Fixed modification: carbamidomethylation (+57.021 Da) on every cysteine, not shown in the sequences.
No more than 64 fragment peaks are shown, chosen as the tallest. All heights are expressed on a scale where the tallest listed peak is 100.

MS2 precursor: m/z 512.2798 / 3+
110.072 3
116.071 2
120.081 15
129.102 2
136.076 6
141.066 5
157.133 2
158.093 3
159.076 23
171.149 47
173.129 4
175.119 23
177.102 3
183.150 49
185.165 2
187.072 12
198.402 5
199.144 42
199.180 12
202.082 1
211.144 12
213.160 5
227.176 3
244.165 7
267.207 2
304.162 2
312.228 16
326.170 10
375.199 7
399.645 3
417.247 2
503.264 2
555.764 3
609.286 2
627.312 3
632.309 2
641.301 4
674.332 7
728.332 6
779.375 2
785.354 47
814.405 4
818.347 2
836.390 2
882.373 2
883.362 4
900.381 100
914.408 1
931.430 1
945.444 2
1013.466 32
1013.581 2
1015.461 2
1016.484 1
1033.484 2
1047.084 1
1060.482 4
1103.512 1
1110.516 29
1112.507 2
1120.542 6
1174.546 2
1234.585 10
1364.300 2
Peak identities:
- immonium H, 110.07
- y1-NH3, 158.09
- a2, 171.15
- y1, 175.12
- int(LP-CO), 183.15
- int(VL-CO), 185.17
- b2, 199.14
- int(LL-CO), 199.18
- int(LP), 211.14
- int(VL), 213.16
- int(LL), 227.18
- y2, 304.16
- b3, 312.23
- int(PID), 326.17
- y3, 375.20
- y10^2, 555.76
- y5, 641.30
- y6, 728.33
- y7, 785.35
- y8-H2O, 882.37
- y8-NH3, 883.36
- y8, 900.38
- y9, 1013.47
- y10, 1110.52
Ranking:
* VVLLPIDGSEHAER 0.99
Matched intensity: 75%
Species: Schistosoma mansoni
Likely also present: KTFSYAGFEMQPK (3+, m/z 511.92): y2 244.17, y4 503.26, b5 627.31, y5 632.31, y6 779.38

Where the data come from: The sample analysed here came from Schistosoma mansoni. Sample conditions: material: esophageal fragment; time: adult, 45 days after mouse infection. The digesting enzyme was trypsin.